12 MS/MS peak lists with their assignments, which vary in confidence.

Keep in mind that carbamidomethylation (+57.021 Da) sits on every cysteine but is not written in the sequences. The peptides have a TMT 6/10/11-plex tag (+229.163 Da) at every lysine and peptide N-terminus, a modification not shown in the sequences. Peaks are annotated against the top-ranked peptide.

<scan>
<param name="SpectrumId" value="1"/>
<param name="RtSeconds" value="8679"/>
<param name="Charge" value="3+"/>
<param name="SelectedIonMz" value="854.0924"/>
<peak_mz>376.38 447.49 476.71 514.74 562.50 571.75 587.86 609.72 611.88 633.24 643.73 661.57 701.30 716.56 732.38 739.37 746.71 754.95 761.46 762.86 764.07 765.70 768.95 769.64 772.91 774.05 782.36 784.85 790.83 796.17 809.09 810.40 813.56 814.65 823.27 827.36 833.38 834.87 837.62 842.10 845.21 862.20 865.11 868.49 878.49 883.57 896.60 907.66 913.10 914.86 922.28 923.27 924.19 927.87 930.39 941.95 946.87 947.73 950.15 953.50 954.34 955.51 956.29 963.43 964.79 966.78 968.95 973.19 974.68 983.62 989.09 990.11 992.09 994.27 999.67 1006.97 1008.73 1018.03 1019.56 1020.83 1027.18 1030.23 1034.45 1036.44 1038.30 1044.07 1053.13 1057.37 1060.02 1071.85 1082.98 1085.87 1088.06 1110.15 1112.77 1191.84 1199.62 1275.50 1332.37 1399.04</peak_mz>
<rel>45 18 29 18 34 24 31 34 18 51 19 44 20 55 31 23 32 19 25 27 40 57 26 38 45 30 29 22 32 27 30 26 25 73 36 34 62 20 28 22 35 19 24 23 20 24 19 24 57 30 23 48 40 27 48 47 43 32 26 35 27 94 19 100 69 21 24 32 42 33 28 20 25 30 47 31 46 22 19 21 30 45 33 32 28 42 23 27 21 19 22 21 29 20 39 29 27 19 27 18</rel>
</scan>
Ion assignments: no assignments
Top candidate: unassigned

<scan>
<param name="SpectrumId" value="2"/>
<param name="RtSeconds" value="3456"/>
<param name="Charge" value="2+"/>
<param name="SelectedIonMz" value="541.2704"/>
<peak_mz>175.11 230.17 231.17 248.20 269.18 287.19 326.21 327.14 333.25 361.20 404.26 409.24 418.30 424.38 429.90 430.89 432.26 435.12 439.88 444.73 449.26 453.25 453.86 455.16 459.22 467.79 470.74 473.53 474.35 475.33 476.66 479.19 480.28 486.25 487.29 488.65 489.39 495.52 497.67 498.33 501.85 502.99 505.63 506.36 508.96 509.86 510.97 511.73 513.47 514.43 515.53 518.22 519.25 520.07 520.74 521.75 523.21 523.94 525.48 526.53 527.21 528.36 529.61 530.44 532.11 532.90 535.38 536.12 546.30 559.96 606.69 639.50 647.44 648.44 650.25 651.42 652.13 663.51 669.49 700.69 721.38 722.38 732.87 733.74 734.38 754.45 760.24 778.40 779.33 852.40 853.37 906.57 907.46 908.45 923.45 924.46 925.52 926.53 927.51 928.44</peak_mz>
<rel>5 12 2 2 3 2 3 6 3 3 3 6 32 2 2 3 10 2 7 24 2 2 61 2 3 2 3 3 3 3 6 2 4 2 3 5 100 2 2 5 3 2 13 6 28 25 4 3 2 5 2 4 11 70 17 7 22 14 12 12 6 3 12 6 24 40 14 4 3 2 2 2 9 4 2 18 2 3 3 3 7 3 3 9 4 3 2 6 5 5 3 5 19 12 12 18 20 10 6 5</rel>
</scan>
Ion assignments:
175.11 → y(1) +R
650.25 → y(5)
721.38 → y(6) +A
432.26 → b(2) +MA
907.46 → b(6)
333.25 → a(1)
404.26 → a(2)
722.38 → y(6)+i
908.45 → b(6)+i
Top candidate: MATDMQR
Reliability: 55%
Next best: MGQTMER, 15%; another sequence or form, 30%

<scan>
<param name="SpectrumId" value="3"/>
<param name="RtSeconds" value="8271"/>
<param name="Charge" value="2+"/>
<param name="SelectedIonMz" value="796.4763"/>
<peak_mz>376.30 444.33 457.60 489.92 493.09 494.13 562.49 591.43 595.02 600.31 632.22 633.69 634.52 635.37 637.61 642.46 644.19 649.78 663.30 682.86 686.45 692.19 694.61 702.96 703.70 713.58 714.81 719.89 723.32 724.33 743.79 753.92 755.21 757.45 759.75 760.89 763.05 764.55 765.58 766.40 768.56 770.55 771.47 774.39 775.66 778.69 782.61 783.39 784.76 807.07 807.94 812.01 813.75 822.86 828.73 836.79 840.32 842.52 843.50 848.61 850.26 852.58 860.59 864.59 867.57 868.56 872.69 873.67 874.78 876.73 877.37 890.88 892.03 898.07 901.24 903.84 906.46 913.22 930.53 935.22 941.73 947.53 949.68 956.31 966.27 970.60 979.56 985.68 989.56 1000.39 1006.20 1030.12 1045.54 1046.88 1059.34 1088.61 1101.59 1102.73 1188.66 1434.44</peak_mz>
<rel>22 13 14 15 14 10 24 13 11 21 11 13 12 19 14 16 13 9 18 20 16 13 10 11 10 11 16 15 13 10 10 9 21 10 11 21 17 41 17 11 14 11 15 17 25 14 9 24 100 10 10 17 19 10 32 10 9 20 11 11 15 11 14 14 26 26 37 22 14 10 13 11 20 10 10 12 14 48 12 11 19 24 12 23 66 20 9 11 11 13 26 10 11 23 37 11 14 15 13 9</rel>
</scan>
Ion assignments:
376.30 → y(1) +K
764.55 → y(4) +LFQ
444.33 → b(2) +VD
644.19 → b(4) +EA
757.45 → b(5) +I
828.73 → b(6) +A
941.73 → b(7) +L
1088.61 → b(8) +F
765.58 → y(4)+i
Top candidate: VDEAIALFQK
Reliability: 75%
Next best: another sequence or form, 25%

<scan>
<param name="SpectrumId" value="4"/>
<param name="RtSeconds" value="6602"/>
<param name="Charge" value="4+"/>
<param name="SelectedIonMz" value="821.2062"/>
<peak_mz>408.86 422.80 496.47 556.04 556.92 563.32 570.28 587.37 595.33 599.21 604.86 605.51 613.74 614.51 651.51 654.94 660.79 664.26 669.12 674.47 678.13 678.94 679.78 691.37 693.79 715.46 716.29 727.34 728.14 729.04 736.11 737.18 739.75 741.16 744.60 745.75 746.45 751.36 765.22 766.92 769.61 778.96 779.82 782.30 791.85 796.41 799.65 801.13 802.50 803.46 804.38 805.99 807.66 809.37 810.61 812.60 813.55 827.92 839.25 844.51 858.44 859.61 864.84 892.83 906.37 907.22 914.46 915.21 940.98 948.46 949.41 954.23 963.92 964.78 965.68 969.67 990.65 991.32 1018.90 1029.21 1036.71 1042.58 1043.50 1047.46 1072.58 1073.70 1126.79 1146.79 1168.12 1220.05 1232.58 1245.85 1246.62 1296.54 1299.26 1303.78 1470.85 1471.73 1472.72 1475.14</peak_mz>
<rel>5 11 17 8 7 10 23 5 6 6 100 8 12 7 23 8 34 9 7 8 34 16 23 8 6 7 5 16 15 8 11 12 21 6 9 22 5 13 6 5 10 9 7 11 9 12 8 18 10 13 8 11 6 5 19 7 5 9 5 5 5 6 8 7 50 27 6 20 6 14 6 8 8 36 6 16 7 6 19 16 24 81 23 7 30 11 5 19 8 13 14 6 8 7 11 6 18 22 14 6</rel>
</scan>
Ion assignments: no assignments
Top candidate: unidentified

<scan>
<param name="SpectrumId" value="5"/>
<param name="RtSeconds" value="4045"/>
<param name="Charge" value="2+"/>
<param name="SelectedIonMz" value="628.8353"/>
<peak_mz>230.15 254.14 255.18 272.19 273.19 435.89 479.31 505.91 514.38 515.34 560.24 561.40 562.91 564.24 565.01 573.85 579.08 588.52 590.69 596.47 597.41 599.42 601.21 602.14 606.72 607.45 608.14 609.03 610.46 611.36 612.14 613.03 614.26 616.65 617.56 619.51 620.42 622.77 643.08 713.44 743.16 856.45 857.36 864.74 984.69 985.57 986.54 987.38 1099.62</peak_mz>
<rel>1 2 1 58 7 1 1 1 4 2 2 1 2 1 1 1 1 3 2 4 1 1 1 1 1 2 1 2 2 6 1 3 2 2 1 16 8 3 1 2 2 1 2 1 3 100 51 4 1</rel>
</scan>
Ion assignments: no assignments
Top candidate: no reliable match

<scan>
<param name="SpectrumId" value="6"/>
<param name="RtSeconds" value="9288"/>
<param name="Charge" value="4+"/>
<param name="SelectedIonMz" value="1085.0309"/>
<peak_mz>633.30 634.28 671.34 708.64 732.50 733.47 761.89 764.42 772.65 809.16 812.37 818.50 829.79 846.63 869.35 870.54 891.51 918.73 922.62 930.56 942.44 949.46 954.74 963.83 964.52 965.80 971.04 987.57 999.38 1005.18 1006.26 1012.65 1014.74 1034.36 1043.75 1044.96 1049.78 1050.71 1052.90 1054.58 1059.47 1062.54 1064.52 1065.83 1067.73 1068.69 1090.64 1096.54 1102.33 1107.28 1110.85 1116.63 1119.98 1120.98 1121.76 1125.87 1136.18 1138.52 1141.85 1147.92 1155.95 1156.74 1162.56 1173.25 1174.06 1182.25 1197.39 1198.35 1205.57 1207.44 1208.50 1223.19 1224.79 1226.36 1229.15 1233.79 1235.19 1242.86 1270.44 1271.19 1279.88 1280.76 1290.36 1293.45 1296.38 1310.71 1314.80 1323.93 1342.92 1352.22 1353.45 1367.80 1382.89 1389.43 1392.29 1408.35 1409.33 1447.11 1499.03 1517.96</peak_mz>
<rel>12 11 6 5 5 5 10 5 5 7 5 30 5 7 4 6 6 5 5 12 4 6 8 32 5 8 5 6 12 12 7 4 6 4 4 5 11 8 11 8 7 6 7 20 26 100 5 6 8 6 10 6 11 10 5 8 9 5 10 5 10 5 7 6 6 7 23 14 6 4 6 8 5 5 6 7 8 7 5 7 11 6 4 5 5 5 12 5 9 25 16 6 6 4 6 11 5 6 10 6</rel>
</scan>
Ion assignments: no assignments
Top candidate: no confident match

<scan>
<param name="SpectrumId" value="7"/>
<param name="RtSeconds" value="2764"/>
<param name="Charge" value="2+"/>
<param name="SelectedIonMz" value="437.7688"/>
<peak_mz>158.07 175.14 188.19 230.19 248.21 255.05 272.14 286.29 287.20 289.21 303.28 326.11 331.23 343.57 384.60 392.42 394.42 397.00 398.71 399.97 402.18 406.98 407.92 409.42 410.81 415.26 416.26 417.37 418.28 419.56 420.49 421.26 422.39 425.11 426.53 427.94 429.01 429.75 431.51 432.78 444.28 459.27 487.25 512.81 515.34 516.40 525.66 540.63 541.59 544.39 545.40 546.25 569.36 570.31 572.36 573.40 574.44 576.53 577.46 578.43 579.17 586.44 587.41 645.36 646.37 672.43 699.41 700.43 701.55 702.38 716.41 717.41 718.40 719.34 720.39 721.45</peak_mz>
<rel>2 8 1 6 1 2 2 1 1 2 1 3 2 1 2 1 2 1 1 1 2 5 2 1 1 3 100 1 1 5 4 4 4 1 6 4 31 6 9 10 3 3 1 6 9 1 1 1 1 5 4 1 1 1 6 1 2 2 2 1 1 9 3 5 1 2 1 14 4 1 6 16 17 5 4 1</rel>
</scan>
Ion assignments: no assignments
Top candidate: not identified

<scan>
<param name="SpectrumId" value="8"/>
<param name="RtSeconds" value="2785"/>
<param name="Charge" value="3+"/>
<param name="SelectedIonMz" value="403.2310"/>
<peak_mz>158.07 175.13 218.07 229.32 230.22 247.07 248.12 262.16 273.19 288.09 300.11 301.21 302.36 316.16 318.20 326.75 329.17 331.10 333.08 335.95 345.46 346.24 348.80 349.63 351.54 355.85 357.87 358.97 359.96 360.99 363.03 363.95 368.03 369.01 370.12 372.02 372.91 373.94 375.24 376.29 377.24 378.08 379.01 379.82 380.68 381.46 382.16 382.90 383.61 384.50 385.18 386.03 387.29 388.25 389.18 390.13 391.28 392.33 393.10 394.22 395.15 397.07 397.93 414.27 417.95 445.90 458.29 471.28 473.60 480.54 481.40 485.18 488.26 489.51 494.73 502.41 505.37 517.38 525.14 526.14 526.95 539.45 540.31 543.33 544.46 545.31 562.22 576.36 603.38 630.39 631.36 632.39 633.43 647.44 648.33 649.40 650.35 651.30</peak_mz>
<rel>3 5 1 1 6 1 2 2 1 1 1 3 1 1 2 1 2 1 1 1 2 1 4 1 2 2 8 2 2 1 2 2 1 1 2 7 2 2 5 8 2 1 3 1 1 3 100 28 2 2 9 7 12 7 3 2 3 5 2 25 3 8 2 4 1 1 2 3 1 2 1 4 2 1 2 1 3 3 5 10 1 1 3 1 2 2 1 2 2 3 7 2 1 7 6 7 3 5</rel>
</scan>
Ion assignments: no assignments
Top candidate: unidentified

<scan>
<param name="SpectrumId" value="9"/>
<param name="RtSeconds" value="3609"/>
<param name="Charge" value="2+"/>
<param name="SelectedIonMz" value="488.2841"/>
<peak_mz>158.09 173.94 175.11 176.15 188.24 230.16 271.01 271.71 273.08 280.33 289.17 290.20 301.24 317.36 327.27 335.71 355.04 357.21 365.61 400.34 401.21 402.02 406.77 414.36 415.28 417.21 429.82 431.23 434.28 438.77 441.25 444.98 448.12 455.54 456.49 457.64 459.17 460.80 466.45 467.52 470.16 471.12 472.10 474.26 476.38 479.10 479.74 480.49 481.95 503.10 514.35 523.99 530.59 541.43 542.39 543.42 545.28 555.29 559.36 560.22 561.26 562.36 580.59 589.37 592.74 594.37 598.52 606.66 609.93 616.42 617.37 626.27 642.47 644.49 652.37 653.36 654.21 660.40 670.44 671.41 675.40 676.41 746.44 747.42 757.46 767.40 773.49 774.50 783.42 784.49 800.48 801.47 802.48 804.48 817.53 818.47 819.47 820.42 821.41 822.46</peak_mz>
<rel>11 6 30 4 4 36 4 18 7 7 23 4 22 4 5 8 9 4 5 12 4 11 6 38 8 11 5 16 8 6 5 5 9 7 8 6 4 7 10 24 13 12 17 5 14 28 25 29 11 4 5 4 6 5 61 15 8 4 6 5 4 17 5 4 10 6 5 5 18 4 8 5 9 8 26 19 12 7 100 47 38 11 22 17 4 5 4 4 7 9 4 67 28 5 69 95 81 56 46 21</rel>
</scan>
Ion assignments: no assignments
Top candidate: no reliable match

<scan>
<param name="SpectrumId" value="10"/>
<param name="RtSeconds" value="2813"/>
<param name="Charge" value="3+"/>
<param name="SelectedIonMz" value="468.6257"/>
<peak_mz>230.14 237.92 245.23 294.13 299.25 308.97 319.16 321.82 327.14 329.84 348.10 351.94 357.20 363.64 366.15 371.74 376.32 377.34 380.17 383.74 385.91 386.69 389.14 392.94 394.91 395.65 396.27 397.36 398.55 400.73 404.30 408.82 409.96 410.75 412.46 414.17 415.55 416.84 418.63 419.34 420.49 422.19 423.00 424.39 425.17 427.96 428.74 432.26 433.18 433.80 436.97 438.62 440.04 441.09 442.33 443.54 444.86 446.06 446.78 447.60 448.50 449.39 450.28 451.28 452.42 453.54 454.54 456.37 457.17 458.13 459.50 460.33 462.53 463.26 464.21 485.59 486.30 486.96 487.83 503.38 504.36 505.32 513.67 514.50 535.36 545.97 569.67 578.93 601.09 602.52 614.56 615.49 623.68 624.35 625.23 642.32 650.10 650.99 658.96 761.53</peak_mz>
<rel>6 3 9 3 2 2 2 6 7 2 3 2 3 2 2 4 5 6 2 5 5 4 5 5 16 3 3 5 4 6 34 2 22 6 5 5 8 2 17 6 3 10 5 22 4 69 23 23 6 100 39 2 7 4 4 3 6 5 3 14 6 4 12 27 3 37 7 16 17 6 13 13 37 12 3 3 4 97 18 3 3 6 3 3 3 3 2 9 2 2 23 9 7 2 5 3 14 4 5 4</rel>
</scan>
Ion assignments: no assignments
Top candidate: no reliable match

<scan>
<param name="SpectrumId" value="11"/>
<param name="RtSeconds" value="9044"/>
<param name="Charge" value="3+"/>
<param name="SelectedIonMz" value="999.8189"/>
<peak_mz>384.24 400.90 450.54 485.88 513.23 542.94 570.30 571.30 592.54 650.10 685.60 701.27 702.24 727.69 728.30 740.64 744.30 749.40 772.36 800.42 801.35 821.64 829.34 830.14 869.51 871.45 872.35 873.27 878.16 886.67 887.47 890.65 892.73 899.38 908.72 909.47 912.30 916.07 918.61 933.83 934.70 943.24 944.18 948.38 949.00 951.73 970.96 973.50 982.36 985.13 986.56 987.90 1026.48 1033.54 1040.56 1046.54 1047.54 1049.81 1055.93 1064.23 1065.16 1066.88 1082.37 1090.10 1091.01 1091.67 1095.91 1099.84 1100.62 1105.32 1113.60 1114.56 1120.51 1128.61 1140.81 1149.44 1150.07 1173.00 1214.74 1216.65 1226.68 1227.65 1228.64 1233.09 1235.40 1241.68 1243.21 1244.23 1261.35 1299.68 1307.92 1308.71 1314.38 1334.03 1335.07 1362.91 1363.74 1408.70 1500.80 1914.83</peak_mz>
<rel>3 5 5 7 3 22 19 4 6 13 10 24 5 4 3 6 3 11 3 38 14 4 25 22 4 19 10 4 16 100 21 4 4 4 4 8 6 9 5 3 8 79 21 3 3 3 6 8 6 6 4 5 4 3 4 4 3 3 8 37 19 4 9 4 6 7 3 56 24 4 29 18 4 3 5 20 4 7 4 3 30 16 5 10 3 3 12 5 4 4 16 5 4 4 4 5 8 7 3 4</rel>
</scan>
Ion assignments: no assignments
Top candidate: unidentified

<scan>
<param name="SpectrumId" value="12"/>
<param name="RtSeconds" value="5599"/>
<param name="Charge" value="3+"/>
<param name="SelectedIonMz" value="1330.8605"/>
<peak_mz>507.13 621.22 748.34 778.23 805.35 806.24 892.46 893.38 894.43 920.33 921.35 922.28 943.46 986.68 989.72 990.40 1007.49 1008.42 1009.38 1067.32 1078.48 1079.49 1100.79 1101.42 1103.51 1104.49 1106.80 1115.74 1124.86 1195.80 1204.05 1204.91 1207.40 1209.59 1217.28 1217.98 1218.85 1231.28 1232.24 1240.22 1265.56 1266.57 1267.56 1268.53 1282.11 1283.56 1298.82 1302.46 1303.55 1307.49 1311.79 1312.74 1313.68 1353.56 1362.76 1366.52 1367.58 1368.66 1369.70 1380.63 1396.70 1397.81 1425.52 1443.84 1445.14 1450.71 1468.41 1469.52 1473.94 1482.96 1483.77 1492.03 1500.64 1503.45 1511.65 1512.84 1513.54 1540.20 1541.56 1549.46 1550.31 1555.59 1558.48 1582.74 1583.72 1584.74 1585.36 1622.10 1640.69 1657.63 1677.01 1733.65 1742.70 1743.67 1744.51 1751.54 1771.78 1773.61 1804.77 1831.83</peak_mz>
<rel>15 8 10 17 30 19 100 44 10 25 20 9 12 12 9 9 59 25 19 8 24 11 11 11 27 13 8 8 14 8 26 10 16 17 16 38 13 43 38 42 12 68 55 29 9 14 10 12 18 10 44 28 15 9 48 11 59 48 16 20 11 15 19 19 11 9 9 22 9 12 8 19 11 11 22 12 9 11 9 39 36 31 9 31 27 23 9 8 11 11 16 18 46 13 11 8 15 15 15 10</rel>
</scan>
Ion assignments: no assignments
Top candidate: no peptide assigned

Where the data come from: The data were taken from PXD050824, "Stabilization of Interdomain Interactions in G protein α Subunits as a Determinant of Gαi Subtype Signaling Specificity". Origin (species): Homo sapiens. The digesting enzyme was trypsin. The instrument in this experiment was Orbitrap Fusion; ions were fragmented by CID. Low-resolution MS/MS; allow 0.5 m/z on fragment masses.